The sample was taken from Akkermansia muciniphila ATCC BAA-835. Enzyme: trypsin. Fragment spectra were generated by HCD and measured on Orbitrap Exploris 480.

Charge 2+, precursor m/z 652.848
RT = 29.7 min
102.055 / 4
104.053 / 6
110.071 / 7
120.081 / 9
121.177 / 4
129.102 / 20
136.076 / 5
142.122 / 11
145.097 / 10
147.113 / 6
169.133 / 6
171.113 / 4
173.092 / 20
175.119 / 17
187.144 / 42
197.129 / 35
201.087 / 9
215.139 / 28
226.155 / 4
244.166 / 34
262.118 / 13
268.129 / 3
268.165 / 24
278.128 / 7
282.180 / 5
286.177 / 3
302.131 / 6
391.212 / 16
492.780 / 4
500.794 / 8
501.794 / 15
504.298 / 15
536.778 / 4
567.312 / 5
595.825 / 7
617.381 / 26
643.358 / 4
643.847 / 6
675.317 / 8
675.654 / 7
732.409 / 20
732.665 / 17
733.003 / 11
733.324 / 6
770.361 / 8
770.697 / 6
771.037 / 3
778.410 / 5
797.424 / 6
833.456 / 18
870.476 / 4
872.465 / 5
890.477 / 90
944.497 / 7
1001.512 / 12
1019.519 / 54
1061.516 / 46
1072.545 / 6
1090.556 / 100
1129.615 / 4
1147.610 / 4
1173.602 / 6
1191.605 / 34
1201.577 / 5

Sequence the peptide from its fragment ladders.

Since the precursor at m/z 652.848 has charge 2+, its neutral mass is 1303.681 Da.

For the y series, read from the C-terminus and start from water plus a proton (19.018):
y1 175.119: +156.101 = R
y2 278.128: +103.009 = C
y3 391.212: +113.084 = L/I
y4 504.298: +113.086 = L/I
y5 617.381: +113.083 = L/I
y6 732.409: +115.028 = D
y7 833.456: +101.047 = T
y8 890.477: +57.021 = G
y9 1019.519: +129.042 = E
y10 1090.556: +71.037 = A
y11 1191.605: +101.049 = T
What remains between the final y ion and the whole peptide (MH+)? 113.08 = L/I

b series (read from the N-terminus; start 1.007, a proton):
b2 215.139: +214.132 = a gap that fits L/I + T (order open)
b3 286.177: +71.038 = A

So the match is ITAEGTDLIICR, and its mass works out to 1303.681 Da. Caveat: nothing in these steps tells L from I.

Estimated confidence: 0.99
Assignments: {"102.055": "imm. E", "145.097": "internal TA-CO", "173.092": "internal TA", "175.119": "y1", "187.144": "a2", "197.129": "b2-H2O", "201.087": "internal AE", "215.139": "b2", "268.165": "b3-H2O", "278.128": "y2", "286.177": "b3", "391.212": "y3", "504.298": "y4", "536.778": "y10-H2O 2+", "617.381": "y5", "643.847": "parent-H2O 2+", "732.409": "y6", "833.456": "y7", "872.465": "y8-H2O", "890.477": "y8", "1001.512": "y9-H2O", "1019.519": "y9", "1072.545": "y10-H2O", "1090.556": "y10", "1173.602": "y11-H2O", "1191.605": "y11"}